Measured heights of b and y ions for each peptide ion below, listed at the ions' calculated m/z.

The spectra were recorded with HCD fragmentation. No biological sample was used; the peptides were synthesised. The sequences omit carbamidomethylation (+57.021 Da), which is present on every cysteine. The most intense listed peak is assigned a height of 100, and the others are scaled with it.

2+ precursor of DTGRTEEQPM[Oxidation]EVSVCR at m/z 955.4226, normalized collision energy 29
175.119  10 [y1]
335.150  2 [y2]
430.204  5 [b4]
434.218  2 [y3]
521.250  7 [y4]
620.318  10 [y5]
645.767  2 [b11²⁺]
660.295  10 [b6]
789.337  18 [b7]
897.909  100 [y15²⁺]
917.396  13 [b8]
993.449  10 [y8]
1121.508  8 [y9]
1250.550  5 [y10]
1290.527  4 [b11]
1389.595  1 [b12]
1480.641  1 [y12]

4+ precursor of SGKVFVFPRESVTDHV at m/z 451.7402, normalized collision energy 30
118.086  4 [y1]
145.061  1 [b2]
236.114  1 [y4²⁺]
255.145  20 [y2]
273.156  3 [b3]
309.684  1 [b6²⁺]
347.177  2 [y9³⁺]
370.172  5 [y3]
372.224  16 [b4]
383.213  1 [b10³⁺]
396.200  2 [y10³⁺]
429.223  1 [y11³⁺]
471.220  16 [y4]
471.736  3 [y8²⁺]
519.293  39 [b5]
520.262  100 [y9²⁺]
572.974  1 [y15³⁺]
574.317  1 [b10²⁺]
593.796  42 [y10²⁺]
617.833  5 [b11²⁺]
618.361  42 [b6]
643.330  11 [y11²⁺]
667.367  1 [b12²⁺]
716.865  3 [y12²⁺]
766.399  3 [y13²⁺]

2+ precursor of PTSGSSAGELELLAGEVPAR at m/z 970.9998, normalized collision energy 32
175.119  44 [y1]
199.108  31 [b2]
246.156  21 [y2]
286.140  30 [b3]
343.209  65 [y3]
442.277  70 [y4]
628.341  75 [y6]
699.378  83 [y7]
774.326  25 [b9]
812.462  40 [y8]
925.547  44 [y9]
1054.589  79 [y10]
1167.673  63 [y11]
1313.658  29 [b14]
1353.737  100 [y13]
1424.774  31 [y14]

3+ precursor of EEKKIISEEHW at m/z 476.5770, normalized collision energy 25
205.097  46 [y1]
258.145  1 [b4²⁺]
259.092  4 [b2]
314.687  1 [b5²⁺]
342.156  15 [y2]
344.140  7 [y5²⁺]
371.229  3 [b6²⁺]
387.187  1 [b3]
400.682  12 [y6²⁺]
457.224  2 [y7²⁺]
479.266  4 [b8²⁺]
515.282  5 [b4]
521.272  11 [y8²⁺]
543.787  2 [b9²⁺]
585.319  24 [y9²⁺]
600.241  16 [y4]
612.317  49 [b10²⁺]
628.366  6 [b5]
649.841  5 [y10²⁺]
687.273  100 [y5]
741.451  1 [b6]
800.357  16 [y6]
828.483  1 [b7]
913.441  2 [y7]
1041.536  1 [y8]
1086.568  2 [b9]

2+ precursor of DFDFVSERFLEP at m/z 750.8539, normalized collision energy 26
116.071  100 [y1]
245.113  8 [y2]
263.103  23 [b2]
378.130  53 [b3]
498.725  7 [b8²⁺]
525.198  22 [b4]
572.259  4 [b9²⁺]
619.806  3 [y10²⁺]
624.266  9 [b5]
661.367  7 [y5]
693.322  4 [b11²⁺]
711.298  2 [b6]
790.409  7 [y6]
877.441  49 [y7]
976.510  28 [y8]
996.442  9 [b8]
1123.578  15 [y9]
1143.510  17 [b9]
1238.605  13 [y10]
1256.595  34 [b10]
1385.637  48 [b11]

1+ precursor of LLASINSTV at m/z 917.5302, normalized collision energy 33
118.086  1 [y1]
219.134  15 [y2]
227.175  100 [b2]
298.213  42 [b3]
306.166  4 [y3]
385.245  65 [b4]
420.209  7 [y4]
498.329  6 [b5]
533.293  4 [y5]
612.372  6 [b6]
620.325  1 [y6]
691.362  1 [y7]
699.404  4 [b7]
800.451  1 [b8]
804.446  1 [y8]

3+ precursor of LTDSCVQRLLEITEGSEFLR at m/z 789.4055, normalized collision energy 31
175.119  21 [y1]
215.139  45 [b2]
288.203  9 [y2]
326.177  12 [y5²⁺]
330.166  7 [b3]
417.198  6 [b4]
435.271  14 [y3]
469.733  2 [y8²⁺]
480.732  31 [b8²⁺]
537.274  24 [b9²⁺]
564.314  10 [y4]
593.816  13 [b10²⁺]
651.346  18 [y5]
658.337  28 [b11²⁺]
676.297  2 [b6]
708.367  100 [y6]
714.879  2 [b12²⁺]
765.403  8 [b13²⁺]
781.930  12 [y13²⁺]
804.356  2 [b7]
837.410  71 [y7]
845.960  21 [y14²⁺]
858.435  2 [b15²⁺]
895.494  20 [y15²⁺]
938.458  97 [y8]
960.457  14 [b8]
975.509  18 [y16²⁺]
1019.025  36 [y17²⁺]
1051.542  35 [y9]
1073.541  20 [b9]
1076.539  73 [y18²⁺]
1127.063  31 [y19²⁺]
1180.584  34 [y10]
1186.625  14 [b10]
1293.668  7 [y11]
1315.667  30 [b11]
1406.753  2 [y12]
1428.752  6 [b12]

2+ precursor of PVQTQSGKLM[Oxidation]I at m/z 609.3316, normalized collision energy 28
132.102  6 [y1]
197.128  100 [b2]
279.137  34 [y2]
325.187  91 [b3]
392.221  17 [y3]
396.718  2 [y7²⁺]
413.725  2 [b8²⁺]
426.235  19 [b4]
447.242  3 [y8²⁺]
470.267  17 [b9²⁺]
511.271  17 [y9²⁺]
520.316  9 [y4]
543.784  34 [b10²⁺]
554.293  17 [b5]
560.805  4 [y10²⁺]
577.338  77 [y5]
641.325  8 [b6]
664.370  65 [y6]
792.428  26 [y7]
826.442  16 [b8]
893.476  83 [y8]
939.526  20 [b9]
1021.535  52 [y9]
1086.561  2 [b10]
1120.603  12 [y10]

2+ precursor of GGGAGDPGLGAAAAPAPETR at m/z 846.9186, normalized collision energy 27
175.119  9 [y1]
243.109  17 [b4]
415.157  15 [b6]
502.262  35 [y4]
569.231  10 [b8]
639.844  100 [y14²⁺]
670.352  99 [y6]
682.315  36 [b9]
741.389  54 [y7]
812.426  36 [y8]
881.411  12 [b12]
883.463  27 [y9]
952.448  16 [b13]
954.500  19 [y10]
1011.522  67 [y11]
1023.485  36 [b14]
1181.627  11 [y13]
1278.680  55 [y14]